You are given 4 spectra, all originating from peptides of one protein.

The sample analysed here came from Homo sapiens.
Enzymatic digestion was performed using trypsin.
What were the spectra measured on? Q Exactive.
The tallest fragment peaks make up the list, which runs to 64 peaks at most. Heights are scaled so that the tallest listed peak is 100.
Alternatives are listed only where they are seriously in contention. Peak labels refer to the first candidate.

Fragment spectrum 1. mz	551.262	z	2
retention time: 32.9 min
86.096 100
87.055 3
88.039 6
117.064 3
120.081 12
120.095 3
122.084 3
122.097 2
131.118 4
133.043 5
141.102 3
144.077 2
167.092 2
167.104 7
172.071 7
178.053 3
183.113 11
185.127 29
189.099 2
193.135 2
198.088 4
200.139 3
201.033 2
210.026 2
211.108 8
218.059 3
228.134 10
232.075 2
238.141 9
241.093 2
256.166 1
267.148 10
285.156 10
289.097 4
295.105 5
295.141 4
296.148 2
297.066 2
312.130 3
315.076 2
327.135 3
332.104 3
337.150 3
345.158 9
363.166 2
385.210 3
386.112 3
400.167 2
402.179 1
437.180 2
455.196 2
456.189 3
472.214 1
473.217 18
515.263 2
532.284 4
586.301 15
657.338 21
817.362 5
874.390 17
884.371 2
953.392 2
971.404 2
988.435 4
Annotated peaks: 86.096 -> immonium L/I, 87.055 -> immonium N, 133.043 -> immonium C(cam), 144.077 -> internal NG-CO, 172.071 -> internal NG, 185.127 -> y1, 200.139 -> a2, 211.108 -> b2-NH3, 218.059 -> internal GC(cam), 228.134 -> b2, 232.075 -> internal C(cam)A, 267.148 -> b3-H2O, 285.156 -> b3, 289.097 -> internal QC(cam), 332.104 -> internal NGC(cam), 345.158 -> y2, 402.179 -> internal IQC(cam), 456.189 -> y3-NH3, 473.217 -> y3, 586.301 -> y4, 657.338 -> y5, 817.362 -> y6, 874.390 -> y7, 971.404 -> y8-NH3, 988.435 -> y8
Interpretation: INGC(cam)AIQC(cam)R(+10)
Confidence: confident, 99%

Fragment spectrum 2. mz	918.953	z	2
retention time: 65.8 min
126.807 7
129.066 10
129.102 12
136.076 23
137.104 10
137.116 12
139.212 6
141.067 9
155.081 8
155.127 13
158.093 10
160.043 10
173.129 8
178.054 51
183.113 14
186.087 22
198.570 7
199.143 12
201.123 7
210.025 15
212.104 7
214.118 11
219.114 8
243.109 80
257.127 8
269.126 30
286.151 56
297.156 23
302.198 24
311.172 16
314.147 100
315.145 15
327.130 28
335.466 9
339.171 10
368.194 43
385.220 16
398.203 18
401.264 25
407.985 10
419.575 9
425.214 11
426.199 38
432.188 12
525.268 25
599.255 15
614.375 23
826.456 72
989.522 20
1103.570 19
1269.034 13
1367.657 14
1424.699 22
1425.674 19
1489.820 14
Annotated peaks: 129.066 -> b2, 136.076 -> immonium Y, 137.116 -> y1-H2O, 155.127 -> y1, 243.109 -> b3, 257.127 -> internal ANA, 286.151 -> a4, 302.198 -> y2, 314.147 -> b4, 327.130 -> internal PDN, 401.264 -> y3, 426.199 -> internal PDNV, 525.268 -> internal PDNVV, 614.375 -> y5, 826.456 -> y7, 989.522 -> y8, 1103.570 -> y9, 1424.699 -> y12
Interpretation: GANAVGYTNYPDNVVFK(+8)
Confidence: confident, 99%

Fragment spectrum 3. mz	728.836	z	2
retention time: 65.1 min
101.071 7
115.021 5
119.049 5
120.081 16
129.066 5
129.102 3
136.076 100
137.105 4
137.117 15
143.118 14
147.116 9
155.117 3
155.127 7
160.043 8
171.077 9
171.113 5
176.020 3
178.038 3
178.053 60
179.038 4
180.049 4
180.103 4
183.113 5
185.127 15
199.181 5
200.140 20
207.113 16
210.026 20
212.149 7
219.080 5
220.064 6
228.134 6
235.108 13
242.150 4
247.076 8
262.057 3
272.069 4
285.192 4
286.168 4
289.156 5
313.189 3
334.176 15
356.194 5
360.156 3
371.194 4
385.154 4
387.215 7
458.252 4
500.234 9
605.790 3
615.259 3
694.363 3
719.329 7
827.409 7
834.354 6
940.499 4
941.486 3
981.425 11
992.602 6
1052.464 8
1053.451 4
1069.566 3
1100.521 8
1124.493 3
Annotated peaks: 120.081 -> immonium F, 136.076 -> immonium Y, 137.117 -> y1-H2O, 143.118 -> a2, 155.127 -> y1, 171.113 -> b2, 286.168 -> y2, 334.176 -> b3, 387.215 -> y3, 458.252 -> y4, 719.329 -> y6, 834.354 -> y7, 981.425 -> y8, 1052.464 -> y9
Interpretation: GLYAAFDC(cam)TATMK(+8)
Confidence: confident, 99%

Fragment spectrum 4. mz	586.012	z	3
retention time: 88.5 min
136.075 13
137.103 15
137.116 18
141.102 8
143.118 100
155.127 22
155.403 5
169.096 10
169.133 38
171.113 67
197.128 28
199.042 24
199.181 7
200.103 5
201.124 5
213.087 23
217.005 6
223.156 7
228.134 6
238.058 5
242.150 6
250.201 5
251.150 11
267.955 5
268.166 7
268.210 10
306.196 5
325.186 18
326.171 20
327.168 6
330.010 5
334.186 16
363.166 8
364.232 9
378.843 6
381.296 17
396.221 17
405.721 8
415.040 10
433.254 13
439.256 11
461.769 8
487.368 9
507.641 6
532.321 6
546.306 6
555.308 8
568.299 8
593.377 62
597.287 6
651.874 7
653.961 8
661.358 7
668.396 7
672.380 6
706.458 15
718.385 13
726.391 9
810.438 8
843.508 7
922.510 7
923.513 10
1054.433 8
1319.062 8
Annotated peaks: 136.075 -> immonium Y, 137.116 -> y1-H2O, 143.118 -> a2, 155.127 -> y1, 171.113 -> b2, 242.150 -> b3, 250.201 -> y2-H2O, 268.166 -> internal APV, 268.210 -> y2, 325.186 -> internal PVQ, 326.171 -> internal IPD, 363.166 -> internal QAY, 364.232 -> internal LHI, 381.296 -> y3, 396.221 -> internal APVQ, 439.256 -> internal IPDI, 593.377 -> y5, 706.458 -> y6, 843.508 -> y7
Interpretation: GLAPVQAYLHIPDIIK(+8)
Confidence: confident, 99%

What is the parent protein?
Pyruvate carboxylase, mitochondrial (PC, P11498).

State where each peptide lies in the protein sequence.
GLAPVQAYLHIPDIIK (89-104), INGCAIQCR (369-377), GANAVGYTNYPDNVVFK (645-661), GLYAAFDCTATMK (843-855).

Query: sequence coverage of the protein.
5% (55 of 1178 residues).